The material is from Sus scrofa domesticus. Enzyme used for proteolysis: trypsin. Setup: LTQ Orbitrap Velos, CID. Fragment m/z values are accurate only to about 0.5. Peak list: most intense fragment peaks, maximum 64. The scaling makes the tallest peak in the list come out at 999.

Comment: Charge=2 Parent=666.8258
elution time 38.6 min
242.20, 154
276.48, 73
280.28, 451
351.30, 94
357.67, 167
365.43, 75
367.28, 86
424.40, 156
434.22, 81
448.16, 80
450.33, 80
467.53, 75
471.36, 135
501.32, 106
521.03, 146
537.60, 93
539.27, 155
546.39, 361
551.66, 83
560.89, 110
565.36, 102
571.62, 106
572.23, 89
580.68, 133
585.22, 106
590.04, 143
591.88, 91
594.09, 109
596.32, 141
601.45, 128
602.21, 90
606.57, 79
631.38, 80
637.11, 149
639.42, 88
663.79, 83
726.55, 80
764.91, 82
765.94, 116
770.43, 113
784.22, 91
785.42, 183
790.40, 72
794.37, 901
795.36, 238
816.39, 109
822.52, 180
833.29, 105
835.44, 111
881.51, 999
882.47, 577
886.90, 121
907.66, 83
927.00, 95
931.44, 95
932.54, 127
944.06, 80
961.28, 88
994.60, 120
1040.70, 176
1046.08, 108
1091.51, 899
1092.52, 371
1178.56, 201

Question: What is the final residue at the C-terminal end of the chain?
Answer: Arginine (R)

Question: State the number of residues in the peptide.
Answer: Length: 12 residues.

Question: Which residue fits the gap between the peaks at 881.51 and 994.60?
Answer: A difference of 113.09 is observed; it matches leucine or isoleucine (L/I), residue mass 113.08.

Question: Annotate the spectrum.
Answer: y4 = 596.32; y6 +PT = 794.37; y7 +S = 881.51; y8 +L = 994.60; y9 +P = 1091.51; y9(2+) = 546.39; y10 +S = 1178.56; y10(2+) = 590.04; b3 +PGS = 242.20; b6 +PLS = 539.27; b5-18 = 434.22; y6 M+1 = 795.36; y7 M+1 = 882.47; y9 M+1 = 1092.52

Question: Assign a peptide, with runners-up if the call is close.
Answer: {"PGSPLSPTEYER": "99%"}

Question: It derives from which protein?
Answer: Acrosin-binding protein (ACRBP, Q29016), residues 34 to 45 (other genes whose proteins hold it: 1).

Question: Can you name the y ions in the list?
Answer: y4, y6, y7, y8, y9 and y10.

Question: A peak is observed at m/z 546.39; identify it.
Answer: The peak at m/z 546.39 is assigned to y9(2+), which represents the last 9 residues (PLSPTEYER), charge 2+.